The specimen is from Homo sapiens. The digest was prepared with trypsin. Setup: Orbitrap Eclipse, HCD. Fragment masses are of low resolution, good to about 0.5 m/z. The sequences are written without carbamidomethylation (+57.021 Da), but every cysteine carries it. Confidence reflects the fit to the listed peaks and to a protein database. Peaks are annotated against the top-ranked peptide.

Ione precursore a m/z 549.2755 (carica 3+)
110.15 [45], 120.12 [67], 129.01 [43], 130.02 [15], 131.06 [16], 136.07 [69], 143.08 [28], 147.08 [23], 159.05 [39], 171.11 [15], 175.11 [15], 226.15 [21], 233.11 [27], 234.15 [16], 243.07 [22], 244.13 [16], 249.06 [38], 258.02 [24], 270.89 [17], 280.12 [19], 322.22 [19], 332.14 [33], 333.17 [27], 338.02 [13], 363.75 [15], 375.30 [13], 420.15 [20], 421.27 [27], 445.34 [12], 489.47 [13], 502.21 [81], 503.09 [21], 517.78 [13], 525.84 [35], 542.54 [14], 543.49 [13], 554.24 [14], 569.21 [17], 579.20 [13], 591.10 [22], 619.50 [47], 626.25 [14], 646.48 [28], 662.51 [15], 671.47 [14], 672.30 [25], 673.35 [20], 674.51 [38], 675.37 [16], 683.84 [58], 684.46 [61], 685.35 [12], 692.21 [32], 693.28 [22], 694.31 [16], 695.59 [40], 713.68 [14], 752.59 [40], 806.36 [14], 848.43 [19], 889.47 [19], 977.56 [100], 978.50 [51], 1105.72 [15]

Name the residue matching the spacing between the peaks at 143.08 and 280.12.
Gap 137.04: histidine (H), residue mass 137.06.

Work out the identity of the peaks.
y1 = 175.11, y2 = 322.22, y4 = 554.24, y9^2 = 591.10, y10^2 = 619.50, y11^2 = 683.84, y12^2 = 752.59, y12^3 = 502.21, y13^3 = 525.84, b2 = 143.08, b3 = 280.12, b6 = 579.20, b7 = 692.21, immonium H = 110.15, immonium F = 120.12

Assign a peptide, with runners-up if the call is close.
AAHEGLIDRETMFR (confidence 0.99)

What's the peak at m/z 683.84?
Ion y11^2 is the peak at m/z 683.84: the last 11 residues (EGLIDRETMFR), charge 2+.

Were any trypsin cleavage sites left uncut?
Cleavage did not occur after R9; the total is 1.

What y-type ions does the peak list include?
y1, y2, y4, y9, y10, y11, y12 and y13.